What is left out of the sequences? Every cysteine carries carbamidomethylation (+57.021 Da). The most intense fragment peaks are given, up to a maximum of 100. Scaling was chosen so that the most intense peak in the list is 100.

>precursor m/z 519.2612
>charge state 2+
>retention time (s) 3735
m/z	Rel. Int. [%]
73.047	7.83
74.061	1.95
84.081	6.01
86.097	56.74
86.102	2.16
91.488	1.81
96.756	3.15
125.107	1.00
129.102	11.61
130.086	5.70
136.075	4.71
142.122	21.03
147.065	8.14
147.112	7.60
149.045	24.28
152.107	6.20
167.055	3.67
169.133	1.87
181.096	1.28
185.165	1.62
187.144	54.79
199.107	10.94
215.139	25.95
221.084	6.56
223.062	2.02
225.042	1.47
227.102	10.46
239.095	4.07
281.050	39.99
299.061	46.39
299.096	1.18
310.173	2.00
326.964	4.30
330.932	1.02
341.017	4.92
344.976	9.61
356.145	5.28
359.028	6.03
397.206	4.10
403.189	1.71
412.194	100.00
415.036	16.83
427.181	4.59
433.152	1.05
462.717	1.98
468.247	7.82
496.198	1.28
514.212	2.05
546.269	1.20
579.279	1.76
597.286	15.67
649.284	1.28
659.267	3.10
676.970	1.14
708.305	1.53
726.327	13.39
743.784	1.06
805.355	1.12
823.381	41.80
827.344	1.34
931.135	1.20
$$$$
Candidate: ITPEEASYK [firm, 99%]
Modifications: none | Monoisotopic mass: 1036.5077 Da | Precursor error: +0.2 ppm | Share of listed intensity explained: 62% | Bonds covered: 8 of 8 | From protein: 40S ribosomal protein S4 (TRIADDRAFT_37748, B3RYD1) | Precursor neutral mass: 1036.508 Da
Marked peaks:
mz,ion
147.112,y1
310.173,y2
397.206,y3
468.247,y4
597.286,y5
726.327,y6
823.381,y7
412.194,y7^2
462.717,y8^2
215.139,b2
129.102,y1-H2O
130.086,y1-NH3
579.279,y5-H2O
403.189,y7-H2O^2
187.144,a2
181.096,internal TP-H2O
199.107,internal TP
227.102,internal PE
356.145,internal PEE
427.181,internal PEEA
514.212,internal PEEAS
74.061,imm. T
84.081,imm. K-NH3
86.097,imm. L/I
136.075,imm. Y

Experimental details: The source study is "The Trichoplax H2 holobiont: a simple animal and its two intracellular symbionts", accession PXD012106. Species of origin: Trichoplax sp. H2. Sample conditions: material: whole animals. Enzyme used for proteolysis: trypsin. MS/MS on Q Exactive, fragmentation by HCD.